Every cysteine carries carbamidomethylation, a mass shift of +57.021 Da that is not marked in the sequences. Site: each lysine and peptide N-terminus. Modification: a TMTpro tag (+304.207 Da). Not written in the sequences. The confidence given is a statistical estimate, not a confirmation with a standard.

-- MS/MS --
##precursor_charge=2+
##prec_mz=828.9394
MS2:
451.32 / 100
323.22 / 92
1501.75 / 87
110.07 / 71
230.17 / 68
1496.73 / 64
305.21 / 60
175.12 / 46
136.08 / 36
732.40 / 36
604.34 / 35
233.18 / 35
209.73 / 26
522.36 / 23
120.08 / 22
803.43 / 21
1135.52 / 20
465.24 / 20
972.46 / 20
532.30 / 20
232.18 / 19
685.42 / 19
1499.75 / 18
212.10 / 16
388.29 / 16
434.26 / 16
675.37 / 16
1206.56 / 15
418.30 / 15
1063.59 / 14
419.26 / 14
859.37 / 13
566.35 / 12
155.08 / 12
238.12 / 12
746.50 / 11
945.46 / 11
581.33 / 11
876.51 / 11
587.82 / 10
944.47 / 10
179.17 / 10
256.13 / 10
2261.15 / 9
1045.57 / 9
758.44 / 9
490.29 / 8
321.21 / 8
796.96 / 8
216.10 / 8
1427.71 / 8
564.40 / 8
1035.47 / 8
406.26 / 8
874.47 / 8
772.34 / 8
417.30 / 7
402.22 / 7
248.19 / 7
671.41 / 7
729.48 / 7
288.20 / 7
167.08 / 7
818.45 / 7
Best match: CFCSLYAK
Conf.: near certain, 99%
Competing matches: none close
PTMs: only the fixed ones
Theoretical neutral mass: 1655.8661 Da
Error: -1.1 ppm
Share of listed intensity explained: 27%
Backbone bonds with an ion: 7 of 7
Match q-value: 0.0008
Organism: Python bivittatus
Measured neutral mass: 1655.864 Da
Marked peaks: imm F = 120.08 | imm Y = 136.08 | intact tag = 305.21 | y1 = 451.32 | b1 = 465.24 | y2 = 522.36 | y3 = 685.42 | b3 = 772.34 | b4 = 859.37 | a5 = 944.47 | b5 = 972.46 | y6 = 1045.57 | b6 = 1135.52 | b7 = 1206.56

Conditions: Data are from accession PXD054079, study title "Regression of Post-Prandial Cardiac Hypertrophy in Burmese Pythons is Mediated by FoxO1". Derived from Python bivittatus. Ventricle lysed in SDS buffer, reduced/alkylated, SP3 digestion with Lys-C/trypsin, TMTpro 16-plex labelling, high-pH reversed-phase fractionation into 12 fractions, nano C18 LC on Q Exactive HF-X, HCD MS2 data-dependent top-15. Sample details: material: heart ventricle tissue; mixed: pooled feeding timepoints (TMT multiplex). The digestion used trypsin. Which instrument? Q Exactive HF-X. Multiply charged fragments may be listed at their singly charged m/z, since the data were charge-deconvoluted.